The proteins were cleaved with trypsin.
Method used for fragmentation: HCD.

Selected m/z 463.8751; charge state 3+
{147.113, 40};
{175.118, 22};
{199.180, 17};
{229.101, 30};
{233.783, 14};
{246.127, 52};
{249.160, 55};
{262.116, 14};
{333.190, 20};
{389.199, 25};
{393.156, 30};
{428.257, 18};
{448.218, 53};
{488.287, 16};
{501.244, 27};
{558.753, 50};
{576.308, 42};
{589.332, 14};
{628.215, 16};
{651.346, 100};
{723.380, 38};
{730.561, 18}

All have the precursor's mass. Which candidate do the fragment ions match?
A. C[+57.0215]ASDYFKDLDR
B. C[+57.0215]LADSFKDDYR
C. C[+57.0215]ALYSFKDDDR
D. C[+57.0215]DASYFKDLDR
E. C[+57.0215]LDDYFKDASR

E

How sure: 99%
Assigned peaks: 175.12: y1, 246.13: a2, 333.19: y3, 448.22: y4, 501.24: y8(2+), 558.75: y9(2+), 576.31: y5, 723.38: y6